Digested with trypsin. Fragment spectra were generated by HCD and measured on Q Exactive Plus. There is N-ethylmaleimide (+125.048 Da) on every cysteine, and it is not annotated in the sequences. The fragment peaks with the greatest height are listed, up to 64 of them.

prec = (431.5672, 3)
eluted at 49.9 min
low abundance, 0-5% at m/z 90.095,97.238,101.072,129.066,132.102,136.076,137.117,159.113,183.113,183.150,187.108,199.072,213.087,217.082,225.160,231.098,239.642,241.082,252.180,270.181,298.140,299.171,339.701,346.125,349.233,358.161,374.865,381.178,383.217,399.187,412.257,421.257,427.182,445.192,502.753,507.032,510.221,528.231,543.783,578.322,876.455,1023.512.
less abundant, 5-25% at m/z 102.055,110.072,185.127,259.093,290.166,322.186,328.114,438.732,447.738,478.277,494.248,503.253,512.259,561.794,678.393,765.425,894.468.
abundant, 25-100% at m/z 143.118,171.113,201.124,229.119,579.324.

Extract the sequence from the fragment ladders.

The precursor is at m/z 431.5672, its charge is 3+, and its neutral mass is 1291.680 Da.

Here is the y series, read from the C-terminus and starting from water plus a proton (19.018):
y1 185.127: +166.109 = R(+10.01)
y2 322.186: +137.059 = H
y3 421.257: +99.071 = V
y4 478.277: +57.020 = G
y5 579.324: +101.047 = T
y6 678.393: +99.069 = V
y7 765.425: +87.032 = S
y8 894.468: +129.043 = E
y9 1023.512: +129.044 = E
Subtract the last y ion from the whole peptide (MH+): 269.18 = a mass that would fit L/I + R

Starting from a proton (1.007), the b series reads from the N-terminus:
b2 171.113: +170.106 = a mass that would fit A + V, or G + L/I
b3 270.181: +99.068 = V

These steps get as far as [170.106]VEESVTGVHR[Label:13C(6)15N(4)], leaving the gaps open.

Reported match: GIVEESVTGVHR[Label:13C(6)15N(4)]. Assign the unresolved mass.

The gap of 170.106 is GI, calculated 170.106.
Peptide mass: 1291.676 Da (calculated).

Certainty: confident, 99%
Peak identities: 102.06 is E immonium, 110.07 is H immonium, 143.12 is a2, 159.11 is int SV-CO, 171.11 is b2, 183.11 is int VT-H2O, 185.13 is y1, 187.11 is int SV, 199.07 is int ES-H2O, 201.12 is int VT, 217.08 is int ES, 229.12 is int VE, 231.10 is int EE-CO, 239.64 is y4++, 241.08 is int EE-H2O, 259.09 is int EE, 270.18 is b3, 290.17 is y5++, 322.19 is y2, 328.11 is int EES-H2O, 339.70 is y6++, 346.13 is int EES, 358.16 is int VEE, 374.87 is y10+++, 383.22 is y7++, 421.26 is y3, 438.73 is y8-H2O++, 445.19 is int VEES, 447.74 is y8++, 478.28 is y4, 503.25 is y9-H2O++, 512.26 is y9++, 561.79 is y10++, 579.32 is y5, 678.39 is y6, 765.43 is y7, 876.46 is y8-H2O, 894.47 is y8, 1023.51 is y9